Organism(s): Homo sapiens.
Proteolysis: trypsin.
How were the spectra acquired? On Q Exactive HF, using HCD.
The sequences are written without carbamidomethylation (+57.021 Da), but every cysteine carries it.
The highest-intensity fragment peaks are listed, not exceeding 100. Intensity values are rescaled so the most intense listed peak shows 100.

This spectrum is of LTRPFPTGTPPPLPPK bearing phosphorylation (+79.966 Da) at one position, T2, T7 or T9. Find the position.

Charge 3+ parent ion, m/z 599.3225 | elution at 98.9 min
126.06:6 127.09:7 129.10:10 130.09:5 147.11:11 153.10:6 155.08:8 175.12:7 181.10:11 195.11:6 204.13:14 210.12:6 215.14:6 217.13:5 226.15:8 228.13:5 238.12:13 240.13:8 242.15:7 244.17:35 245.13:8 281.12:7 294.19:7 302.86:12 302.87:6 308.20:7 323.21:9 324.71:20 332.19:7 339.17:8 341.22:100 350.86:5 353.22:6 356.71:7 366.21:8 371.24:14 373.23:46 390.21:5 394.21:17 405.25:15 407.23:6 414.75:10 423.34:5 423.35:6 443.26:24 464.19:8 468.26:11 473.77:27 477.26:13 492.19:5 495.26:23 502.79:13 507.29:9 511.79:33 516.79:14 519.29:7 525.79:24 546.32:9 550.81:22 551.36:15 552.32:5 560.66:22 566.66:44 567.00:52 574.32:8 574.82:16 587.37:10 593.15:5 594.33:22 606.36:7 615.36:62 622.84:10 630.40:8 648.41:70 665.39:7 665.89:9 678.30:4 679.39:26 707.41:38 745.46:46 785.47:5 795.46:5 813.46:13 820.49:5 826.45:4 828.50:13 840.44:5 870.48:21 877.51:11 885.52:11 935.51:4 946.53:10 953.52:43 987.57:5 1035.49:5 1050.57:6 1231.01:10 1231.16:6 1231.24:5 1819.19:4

T9 bears the modification, and the peptide is LTRPFPTGT[Phospho]PPPLPPK. Localization to T9 is in line with b(7)++ at 407.23, b(7)+ at 813.46 and b(8)+ at 870.48; localization to T7 is not. Localization to T9 is in line with b(3)+ at 371.24, b(5)+ at 615.36 and b(8)+ at 870.48; localization to T2 is not.

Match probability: 99%
Marked peaks: 147.11 -> y(1)+, 244.17 -> y(2)+, 341.22 -> y(3)+, 551.36 -> y(5)+, 648.41 -> y(6)+, 324.71 -> y(6)++, 745.46 -> y(7)+, 373.23 -> y(7)++, 215.14 -> b(2)+, 371.24 -> b(3)+, 615.36 -> b(5)+, 356.71 -> b(6)++, 813.46 -> b(7)+, 407.23 -> b(7)++, 870.48 -> b(8)+, 129.10 -> y(1)-H2O+, 130.09 -> y(1)-NH3+, 226.15 -> y(2)-H2O+, 323.21 -> y(3)-H2O+, 828.50 -> y(8)-H3PO4+, 414.75 -> y(8)-H3PO4++, 885.52 -> y(9)-H3PO4+, 443.26 -> y(9)-H3PO4++, 795.46 -> b(7)-H2O+, 953.52 -> b(9)-H3PO4+, 477.26 -> b(9)-H3PO4++, 1050.57 -> b(10)-H3PO4+, 525.79 -> b(10)-H3PO4++, 574.32 -> b(11)-H3PO4++, 622.84 -> b(12)-H3PO4++, 679.39 -> b(13)-H3PO4++, 587.37 -> a(5)+, 785.47 -> a(7)+, 566.66 -> p-H3PO4+++, 195.11 -> int. PP, 217.13 -> int. PF-CO, 245.13 -> int. PF, 308.20 -> int. PPL, 405.25 -> int. PPPL, 567.00 -> p-H3PO4+++ M+1